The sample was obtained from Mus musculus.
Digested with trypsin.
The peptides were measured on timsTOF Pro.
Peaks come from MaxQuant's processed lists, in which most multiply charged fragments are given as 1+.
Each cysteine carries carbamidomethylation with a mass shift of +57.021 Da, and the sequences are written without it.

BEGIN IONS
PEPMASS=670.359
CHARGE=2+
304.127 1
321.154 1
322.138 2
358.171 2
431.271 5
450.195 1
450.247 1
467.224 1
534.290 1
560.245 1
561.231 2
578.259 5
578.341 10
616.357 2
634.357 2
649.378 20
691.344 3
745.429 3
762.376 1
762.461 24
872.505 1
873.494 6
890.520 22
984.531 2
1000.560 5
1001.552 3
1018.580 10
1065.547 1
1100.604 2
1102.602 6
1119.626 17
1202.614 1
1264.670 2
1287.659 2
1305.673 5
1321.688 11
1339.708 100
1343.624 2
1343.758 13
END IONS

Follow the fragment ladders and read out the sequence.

The precursor m/z of 670.359 at charge 2+ translates to a neutral mass of 1338.703 Da.

Starting from water plus a proton (19.018), the y series reads from the C-terminus:
y ion 431.271: +412.253 = an unresolved gap
y ion 578.341: +147.070 = F
y ion 649.378: +71.037 = A
y ion 762.461: +113.083 = L/I
y ion 890.520: +128.059 = Q
y ion 1018.580: +128.060 = Q
y ion 1119.626: +101.046 = T
Beyond the last y ion, up to the whole peptide (MH+): 220.08 = maybe G + Y; order not shown

b ladder as read from the N-terminus, with a proton (1.007) as the base:
b ion 322.138: +321.131 = an unresolved gap
b ion 450.195: +128.057 = Q
b ion 578.259: +128.064 = Q
b ion 691.344: +113.085 = L/I
b ion 762.376: +71.032 = A
b ion 1065.547: +303.171 = maybe F + R; order not shown
Going from the last b ion to the whole peptide (MH+ minus water): 256.15 = maybe K + Q; order not shown

Between the cleavages of b 1065.547 and y 431.271, by the precursor mass: 156.10 = R

The steps fix <gap 220.08>TQQLAFR<gap 256.15>, where a mass stands for residues that they leave open. Mass does not tell L from I, so L stands for either.

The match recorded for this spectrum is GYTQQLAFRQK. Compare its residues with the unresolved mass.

Gap 220.08 -> GY (220.085)
Gap 256.15 -> QK (256.154)
Whole peptide: calculated 1338.704 Da, measured 1338.703.

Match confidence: 0.99
Identified fragments: precursor at 1339.708, y6 at 762.461, y7 at 890.520, y5 at 649.378, y9 at 1119.626, y8 at 1018.580, y4 at 578.341, y9-NH3 at 1102.602, y7-NH3 at 873.494, b5 at 578.259, y3 at 431.271, y6-NH3 at 745.429, y8-NH3 at 1001.552, b6 at 691.344, y10-H2O at 1264.670, b5-NH3 at 561.231, b3 at 322.138, internal TQQ at 358.171, b7 at 762.376, b3-H2O at 304.127, b9 at 1065.547, b4 at 450.195, b5-H2O at 560.245